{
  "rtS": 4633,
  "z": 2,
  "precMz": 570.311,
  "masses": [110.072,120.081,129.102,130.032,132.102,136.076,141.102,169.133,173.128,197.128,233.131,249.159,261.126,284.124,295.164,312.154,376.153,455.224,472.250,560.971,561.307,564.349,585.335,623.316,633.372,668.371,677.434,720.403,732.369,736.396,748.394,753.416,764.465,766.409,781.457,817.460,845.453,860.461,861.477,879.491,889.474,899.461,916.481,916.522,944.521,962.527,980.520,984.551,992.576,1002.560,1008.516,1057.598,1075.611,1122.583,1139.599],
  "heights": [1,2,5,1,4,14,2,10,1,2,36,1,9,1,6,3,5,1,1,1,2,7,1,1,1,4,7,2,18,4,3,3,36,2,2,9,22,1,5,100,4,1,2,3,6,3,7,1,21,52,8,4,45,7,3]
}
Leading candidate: M(ox)LDSLRIYL
Probability correct: 99%
Mods: oxidation on M1; Theoretical neutral mass: 1138.6056 Da; Intensity explained: 66%; Backbone bonds with an ion: 8 of 8; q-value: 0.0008; Order taken from the database: none
What each peak is:
- y7, 879.491
- y6, 764.465
- a2, 233.131
- b7, 845.453
- y8, 992.576
- b6, 732.369
- Y immonium, 136.076
- a7, 817.460
- b2, 261.126
- b8, 1008.516
- y4, 564.349
- y5, 677.434
- a8, 980.520
- b8-CH4SO, 944.521
- y2, 295.164
- b3, 376.153
- y7-H2O, 861.477
- y1, 132.102
- b6-CH4SO, 668.371
- b3-CH4SO, 312.154
- b7-CH4SO, 781.457
- b2-CH4SO, 197.128
- precursor-H2O 2+, 561.307
- internal DSLR, 472.250

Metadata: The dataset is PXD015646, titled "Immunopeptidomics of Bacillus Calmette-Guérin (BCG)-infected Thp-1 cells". Recorded for this sample: organism: Homo sapiens infected with Mycobacterium bovis BCG; strain: THP-1; material: macrophage-like cells (PMA-differentiated); treatment: infection with BCG-GFP; extract: HLA class I-bound peptides (W6/32 immunoprecipitation); fraction: pooled even HPLC fractions. Enzyme field: none; sample not digested. The spectra were recorded on Orbitrap Fusion Lumos.